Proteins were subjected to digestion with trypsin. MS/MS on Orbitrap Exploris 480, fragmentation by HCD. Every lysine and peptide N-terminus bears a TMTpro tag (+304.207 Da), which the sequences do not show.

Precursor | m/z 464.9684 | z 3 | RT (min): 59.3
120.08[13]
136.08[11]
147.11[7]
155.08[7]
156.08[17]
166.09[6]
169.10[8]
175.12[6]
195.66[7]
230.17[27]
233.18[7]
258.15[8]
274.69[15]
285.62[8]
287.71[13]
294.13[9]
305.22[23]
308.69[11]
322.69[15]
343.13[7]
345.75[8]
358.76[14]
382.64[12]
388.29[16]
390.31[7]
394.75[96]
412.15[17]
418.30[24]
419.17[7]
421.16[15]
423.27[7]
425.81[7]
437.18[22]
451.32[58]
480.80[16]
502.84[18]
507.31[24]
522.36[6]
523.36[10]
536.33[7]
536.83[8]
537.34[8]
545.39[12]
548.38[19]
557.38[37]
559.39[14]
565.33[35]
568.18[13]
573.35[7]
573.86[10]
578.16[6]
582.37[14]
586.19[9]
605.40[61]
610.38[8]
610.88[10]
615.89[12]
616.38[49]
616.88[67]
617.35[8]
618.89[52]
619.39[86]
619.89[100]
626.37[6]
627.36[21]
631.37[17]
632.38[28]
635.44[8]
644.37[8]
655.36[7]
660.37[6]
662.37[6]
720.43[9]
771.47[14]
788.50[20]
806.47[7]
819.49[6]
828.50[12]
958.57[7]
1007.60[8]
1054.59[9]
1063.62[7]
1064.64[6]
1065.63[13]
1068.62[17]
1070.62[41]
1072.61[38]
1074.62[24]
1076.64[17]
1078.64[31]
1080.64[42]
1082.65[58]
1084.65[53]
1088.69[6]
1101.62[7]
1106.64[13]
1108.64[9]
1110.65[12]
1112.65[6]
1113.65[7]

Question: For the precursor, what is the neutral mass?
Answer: It is 1391.883 Da, since (m/z − 1.00728) × 3 gives that value.

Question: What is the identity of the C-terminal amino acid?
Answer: Lysine (K).

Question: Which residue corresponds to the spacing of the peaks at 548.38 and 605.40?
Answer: The interval measures 57.02 and matches glycine (G), residue mass 57.02.

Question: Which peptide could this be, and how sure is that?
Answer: IRVDGPK - 0.99

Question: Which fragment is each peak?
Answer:
y_2²⁺: 274.69
b_2²⁺: 287.71
tag ion: 305.22
a_1: 390.31
b_4²⁺: 394.75
b_1: 418.30
b_5²⁺: 423.27
y_1: 451.32
y_2: 548.38
b_2-NH3: 557.38
y_3: 605.40
y_4: 720.43
b_4-NH3: 771.47
b_4: 788.50
y_5: 819.49
b_5-NH3: 828.50
y_6-NH3: 958.57

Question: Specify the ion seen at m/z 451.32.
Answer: You are looking at y_1 at m/z 451.32, which corresponds to the last residue (K), charge 1+.

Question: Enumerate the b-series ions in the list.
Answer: b1, b2, b4 and b5.

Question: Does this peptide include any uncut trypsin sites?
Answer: Missed after R2; count 1.